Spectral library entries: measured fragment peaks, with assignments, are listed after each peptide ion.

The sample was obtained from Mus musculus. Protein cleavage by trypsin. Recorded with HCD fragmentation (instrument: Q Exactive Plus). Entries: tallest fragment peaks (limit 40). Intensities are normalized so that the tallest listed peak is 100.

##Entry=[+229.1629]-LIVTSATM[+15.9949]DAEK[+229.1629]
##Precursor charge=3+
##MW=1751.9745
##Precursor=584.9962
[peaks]
'110.071','63.2' '120.081','7.9' '136.075','8.8' '159.091','10.3' '167.080','7.8' '175.118','7.4' '230.169','92.7' [intact tag] '242.112','13.5' '248.179','7.0' '263.068','16.1' [M[+15.9949]D internal]
'315.258','24.5' [a1+] '326.169','9.0' '343.252','62.7' [b1+] '354.234','15.6' '363.239','15.9' '364.115','11.2' [TM[+15.9949]D internal] '376.274','100.0' [y1+] '456.336','63.1' [b2+] '475.341','16.8' '476.802','7.3'
'487.306','11.1' [y2-H2O+] '491.298','7.8' '505.316','71.4' [y2+] '526.273','8.4' '555.404','48.4' [b3+] '576.353','47.8' [y3+] '588.426','16.2' '612.425','7.6' '638.442','14.9' [b4-H2O+] '656.451','29.1' [b4+]
'684.372','20.3' '691.378','43.0' [y4+] '701.508','10.2' '725.472','30.1' [b5-H2O+] '743.482','30.1' [b5+] '774.414','10.8' [y5-CH4SO+] '796.510','14.0' [b6-H2O+] '812.433','11.5' '814.517','13.3' [b6+] '897.554','10.4' [b7-H2O+]
Confidence: 0.99